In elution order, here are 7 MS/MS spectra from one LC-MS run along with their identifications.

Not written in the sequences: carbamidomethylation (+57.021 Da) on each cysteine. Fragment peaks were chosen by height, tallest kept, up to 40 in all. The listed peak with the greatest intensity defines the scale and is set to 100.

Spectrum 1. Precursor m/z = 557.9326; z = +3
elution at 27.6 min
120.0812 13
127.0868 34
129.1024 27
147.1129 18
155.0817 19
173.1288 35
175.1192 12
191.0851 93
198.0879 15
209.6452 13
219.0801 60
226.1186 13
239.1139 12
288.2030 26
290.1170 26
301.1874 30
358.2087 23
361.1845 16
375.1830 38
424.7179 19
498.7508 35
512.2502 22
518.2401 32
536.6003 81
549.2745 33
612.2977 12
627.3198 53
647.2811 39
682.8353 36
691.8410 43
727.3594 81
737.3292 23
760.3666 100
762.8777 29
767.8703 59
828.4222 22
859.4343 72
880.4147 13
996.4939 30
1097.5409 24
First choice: M(+15.99)AAEGVTHVIECGPGK
Match probability: 99%
Next best: none
Formula: C69H114N20O24S2
Calculated monoisotopic mass: 1670.7756 Da
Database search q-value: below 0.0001
Protein match: Malonyl CoA-acyl carrier protein transacylase (fabD, Q0K8M0)
Order not shown by the fragments: G5-V6, P14-G15
What each peak is:
| m/z | ion |
|---|---|
| 129.1024 | y1-H2O |
| 147.1129 | y1 |
| 155.0817 | b2-CH4SO |
| 191.0851 | a2 |
| 219.0801 | b2 |
| 226.1186 | b3-CH4SO |
| 239.1139 | int TH |
| 290.1170 | b3 |
| 301.1874 | y3 |
| 358.2087 | y4 |
| 498.7508 | y9²⁺ |
| 518.2401 | y5 |
| 536.6003 | prec-CH4SO³⁺ |
| 549.2745 | y10²⁺ |
| 612.2977 | b7-CH4SO |
| 627.3198 | y12²⁺ |
| 647.2811 | y6 |
| 682.8353 | y13-H2O²⁺ |
| 691.8410 | y13²⁺ |
| 727.3594 | y14²⁺ |
| 760.3666 | y7 |
| 762.8777 | y15²⁺ |
| 859.4343 | y8 |
| 996.4939 | y9 |
| 1097.5409 | y10 |

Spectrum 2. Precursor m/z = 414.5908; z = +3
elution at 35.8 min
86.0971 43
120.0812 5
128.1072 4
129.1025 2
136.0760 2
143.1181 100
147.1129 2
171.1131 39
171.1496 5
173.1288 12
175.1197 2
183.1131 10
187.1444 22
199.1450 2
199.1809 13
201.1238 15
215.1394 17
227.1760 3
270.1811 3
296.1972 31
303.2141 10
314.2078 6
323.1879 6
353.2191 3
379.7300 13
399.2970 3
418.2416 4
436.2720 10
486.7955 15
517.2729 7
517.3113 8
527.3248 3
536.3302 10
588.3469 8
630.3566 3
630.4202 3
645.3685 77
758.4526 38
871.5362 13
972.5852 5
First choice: AVVTLIGAVDRK
Match probability: 99%
Next best: none
Formula: C55H100N16O16
Calculated monoisotopic mass: 1240.7503 Da
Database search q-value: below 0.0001
Protein match: Insulinase family protein (H16_A0365, Q0KEQ5)
Order not shown by the fragments: A1-V2
What each peak is:
| m/z | ion |
|---|---|
| 86.0971 | Imm-L/I |
| 129.1025 | y1-H2O |
| 143.1181 | a2 |
| 147.1129 | y1 |
| 171.1131 | b2 |
| 171.1496 | int VV-CO |
| 173.1288 | int VT-CO |
| 183.1131 | int VT-H2O |
| 187.1444 | int TL-CO |
| 199.1450 | int VV |
| 199.1809 | int LI-CO |
| 201.1238 | int VT |
| 215.1394 | int TL |
| 227.1760 | int LI |
| 270.1811 | b3 |
| 296.1972 | int VTL-H2O |
| 303.2141 | y2 |
| 314.2078 | int VTL |
| 323.1879 | y6²⁺ |
| 353.2191 | b4-H2O |
| 379.7300 | y7²⁺ |
| 418.2416 | y3 |
| 436.2720 | y8²⁺ |
| 486.7955 | y9²⁺ |
| 517.3113 | y4 |
| 527.3248 | y10-H2O²⁺ |
| 536.3302 | y10²⁺ |
| 588.3469 | y5 |
| 645.3685 | y6 |
| 758.4526 | y7 |
| 871.5362 | y8 |
| 972.5852 | y9 |

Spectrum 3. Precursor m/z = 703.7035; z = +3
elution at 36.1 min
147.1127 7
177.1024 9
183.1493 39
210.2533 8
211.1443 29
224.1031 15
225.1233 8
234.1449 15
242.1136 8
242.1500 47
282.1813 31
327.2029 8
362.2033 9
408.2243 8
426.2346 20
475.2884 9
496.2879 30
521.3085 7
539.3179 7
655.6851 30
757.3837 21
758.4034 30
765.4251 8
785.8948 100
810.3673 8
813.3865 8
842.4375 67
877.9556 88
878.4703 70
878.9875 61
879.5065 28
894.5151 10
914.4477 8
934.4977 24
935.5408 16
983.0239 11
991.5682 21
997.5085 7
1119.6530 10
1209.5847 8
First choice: GSPLALGGEAAGRDVPGEIQSK
Match probability: 99%
Next best: none
Formula: C89H149N27O32
Calculated monoisotopic mass: 2108.0862 Da
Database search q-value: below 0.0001
Protein match: fructose-bisphosphatase (PHG027, Q7WXT9)
Order not shown by the fragments: G1-S2, G8-V15, P16-E18
What each peak is:
| m/z | ion |
|---|---|
| 147.1127 | y1 |
| 183.1493 | int PL-CO |
| 211.1443 | int PL |
| 224.1031 | b3-H2O |
| 234.1449 | y2 |
| 242.1136 | b3 |
| 242.1500 | int IQ |
| 282.1813 | int PLA |
| 362.2033 | y3 |
| 408.2243 | b5-H2O |
| 426.2346 | b5 |
| 475.2884 | y4 |
| 521.3085 | b6-H2O |
| 539.3179 | b6 |
| 655.6851 | y20³⁺ |
| 757.3837 | y15²⁺ |
| 758.4034 | y7 |
| 785.8948 | y16²⁺ |
| 842.4375 | y17²⁺ |
| 877.9556 | y18²⁺ |
| 934.4977 | y19²⁺ |
| 983.0239 | y20²⁺ |

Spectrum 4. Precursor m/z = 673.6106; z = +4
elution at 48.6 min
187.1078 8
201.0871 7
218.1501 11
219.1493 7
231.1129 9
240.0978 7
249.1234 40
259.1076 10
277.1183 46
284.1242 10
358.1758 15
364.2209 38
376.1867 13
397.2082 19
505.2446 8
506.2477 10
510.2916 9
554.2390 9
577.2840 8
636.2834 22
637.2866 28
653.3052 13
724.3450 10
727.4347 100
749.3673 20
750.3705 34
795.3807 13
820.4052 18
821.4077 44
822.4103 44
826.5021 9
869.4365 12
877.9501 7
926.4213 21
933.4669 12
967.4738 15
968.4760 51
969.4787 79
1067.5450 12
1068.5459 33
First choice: DVAMHVAAMKPVSLSAEQVPADLIAK
Match probability: 90%
Next best: none
Formula: C118H199N31O36S2
Calculated monoisotopic mass: 2690.4135 Da
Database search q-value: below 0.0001
Protein match: Elongation factor Ts (tsf, Q0KA17)
Order not shown by the fragments: D1-H5, K10-E17, P20-I24, A25-K26
What each peak is:
| m/z | ion |
|---|---|
| 187.1078 | a2 |
| 218.1501 | y2 |
| 284.1242 | int PAD |
| 364.2209 | y7²⁺ |
| 397.2082 | int PADL |
| 510.2916 | int PADLI |
| 554.2390 | b5 |
| 653.3052 | b6 |
| 724.3450 | b7 |
| 727.4347 | y7 |
| 795.3807 | b8 |
| 826.5021 | y8 |
| 869.4365 | b17²⁺ |
| 926.4213 | b9 |
| 933.4669 | b18²⁺ |

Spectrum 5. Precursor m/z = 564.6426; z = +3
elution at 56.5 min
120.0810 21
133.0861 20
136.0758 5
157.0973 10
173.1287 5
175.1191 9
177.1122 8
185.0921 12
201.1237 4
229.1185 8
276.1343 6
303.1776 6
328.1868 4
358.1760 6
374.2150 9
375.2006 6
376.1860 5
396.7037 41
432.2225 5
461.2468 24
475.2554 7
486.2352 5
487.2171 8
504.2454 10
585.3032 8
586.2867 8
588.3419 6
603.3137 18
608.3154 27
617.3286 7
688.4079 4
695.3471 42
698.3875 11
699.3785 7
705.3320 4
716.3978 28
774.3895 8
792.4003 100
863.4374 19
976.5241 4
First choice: QFVEVLIAPSFSAGAR
Match probability: 99%
Next best: none
Formula: C78H122N20O22
Calculated monoisotopic mass: 1690.9043 Da
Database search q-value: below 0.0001
Protein match: Bifunctional purine biosynthesis protein PurH (purH, Q0KEC0)
Order not shown by the fragments: Q1-F2, G14-A15
What each peak is:
| m/z | ion |
|---|---|
| 120.0810 | Imm-F |
| 157.0973 | int PS-CO |
| 175.1191 | y1 |
| 185.0921 | int PS |
| 201.1237 | int VE-CO |
| 229.1185 | int VE |
| 276.1343 | b2 |
| 303.1776 | y3 |
| 328.1868 | int VEV |
| 358.1760 | b3-NH3 |
| 374.2150 | y4 |
| 375.2006 | b3 |
| 376.1860 | int FVE |
| 396.7037 | y8²⁺ |
| 432.2225 | y9²⁺ |
| 461.2468 | y5 |
| 475.2554 | int FVEV |
| 486.2352 | b4-H2O |
| 487.2171 | b4-NH3 |
| 504.2454 | b4 |
| 585.3032 | b5-H2O |
| 586.2867 | b5-NH3 |
| 603.3137 | b5 |
| 608.3154 | y6 |
| 688.4079 | a6 |
| 695.3471 | y7 |
| 698.3875 | b6-H2O |
| 716.3978 | b6 |
| 774.3895 | y8-H2O |
| 792.4003 | y8 |
| 863.4374 | y9 |
| 976.5241 | y10 |

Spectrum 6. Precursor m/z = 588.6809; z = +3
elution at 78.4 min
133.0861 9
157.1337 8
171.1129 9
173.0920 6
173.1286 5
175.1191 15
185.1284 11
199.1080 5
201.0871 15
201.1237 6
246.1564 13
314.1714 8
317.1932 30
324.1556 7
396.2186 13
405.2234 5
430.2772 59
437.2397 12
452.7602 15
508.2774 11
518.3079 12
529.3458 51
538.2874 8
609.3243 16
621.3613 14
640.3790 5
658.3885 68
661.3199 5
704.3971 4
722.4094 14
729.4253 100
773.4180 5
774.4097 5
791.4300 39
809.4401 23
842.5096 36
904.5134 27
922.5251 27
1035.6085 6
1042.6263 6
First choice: TPPEIAISILAEVIAAR
Match probability: 98%
Next best: none
Formula: C80H138N20O24
Calculated monoisotopic mass: 1763.0193 Da
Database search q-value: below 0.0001
Protein match: Xanthine and CO dehydrogenase, maturation factor (coxF, Q0KEI8)
Order not shown by the fragments: T1-P2, P3-I5
What each peak is:
| m/z | ion |
|---|---|
| 157.1337 | int IA-CO |
| 171.1129 | a2 |
| 173.0920 | int AE-CO |
| 173.1286 | int IS-CO |
| 175.1191 | y1 |
| 185.1284 | int IA |
| 199.1080 | b2 |
| 201.0871 | int AE |
| 201.1237 | int IS |
| 246.1564 | y2 |
| 314.1714 | int EIA |
| 317.1932 | y3 |
| 324.1556 | int PPE |
| 430.2772 | y4 |
| 437.2397 | int PPEI |
| 508.2774 | int PPEIA |
| 529.3458 | y5 |
| 538.2874 | b5 |
| 609.3243 | b6 |
| 621.3613 | int PPEIAI |
| 640.3790 | y6-H2O |
| 658.3885 | y6 |
| 704.3971 | b7-H2O |
| 722.4094 | b7 |
| 729.4253 | y7 |
| 791.4300 | b8-H2O |
| 809.4401 | b8 |
| 842.5096 | y8 |
| 904.5134 | b9-H2O |
| 922.5251 | b9 |
| 1035.6085 | b10 |
| 1042.6263 | y10 |

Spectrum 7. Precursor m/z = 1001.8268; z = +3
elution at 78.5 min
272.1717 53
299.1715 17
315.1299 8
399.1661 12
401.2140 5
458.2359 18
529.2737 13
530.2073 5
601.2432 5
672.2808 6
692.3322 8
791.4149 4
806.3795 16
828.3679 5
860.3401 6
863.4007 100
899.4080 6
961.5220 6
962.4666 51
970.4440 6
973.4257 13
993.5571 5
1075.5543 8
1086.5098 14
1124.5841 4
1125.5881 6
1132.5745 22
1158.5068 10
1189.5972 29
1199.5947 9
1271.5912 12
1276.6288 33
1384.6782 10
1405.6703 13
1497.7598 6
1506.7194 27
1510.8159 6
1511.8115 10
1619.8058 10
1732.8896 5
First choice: GLQPWDMAAGMLLITESGGLVGNYAGEPR
Match probability: 99%
Next best: none
Formula: C132H207N35O41S2
Calculated monoisotopic mass: 3002.4630 Da
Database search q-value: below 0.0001
Protein match: Inositol-1-monophosphatase (suhB, Q0KCB6)
Order not shown by the fragments: G1-Q3, P4-M7, G10-M11, P28-R29
What each peak is:
| m/z | ion |
|---|---|
| 272.1717 | y2 |
| 299.1715 | b3 |
| 399.1661 | int PWD |
| 401.2140 | y3 |
| 458.2359 | y4 |
| 529.2737 | y5 |
| 530.2073 | int PWDM |
| 601.2432 | int PWDMA |
| 672.2808 | int PWDMAA |
| 692.3322 | y6 |
| 806.3795 | y7 |
| 828.3679 | b7 |
| 863.4007 | y8 |
| 899.4080 | b8 |
| 962.4666 | y9 |
| 970.4440 | b9 |
| 1075.5543 | y10 |
| 1132.5745 | y11 |
| 1158.5068 | b11 |
| 1189.5972 | y12 |
| 1271.5912 | b12 |
| 1276.6288 | y13 |
| 1384.6782 | b13 |
| 1405.6703 | y14 |
| 1497.7598 | b14 |
| 1506.7194 | y15 |
| 1619.8058 | y16 |
| 1732.8896 | y17 |

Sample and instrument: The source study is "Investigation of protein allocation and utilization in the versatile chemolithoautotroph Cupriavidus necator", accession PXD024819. Organism of origin: Cupriavidus necator H16. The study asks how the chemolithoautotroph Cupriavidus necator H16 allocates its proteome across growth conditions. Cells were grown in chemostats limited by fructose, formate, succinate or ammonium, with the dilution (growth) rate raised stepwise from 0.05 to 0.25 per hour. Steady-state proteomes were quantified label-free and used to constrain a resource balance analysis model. Recorded for this sample: strain: H16 (DSM 428); genome: GCA_000009285.2; material: whole cells; setting: chemostat steady state; medium: minimal medium, ammonium limitation (fructose carbon source); dilution rate: 0.25 per hour. Digestion: trypsin. Spectra were recorded on Q Exactive HF using HCD fragmentation.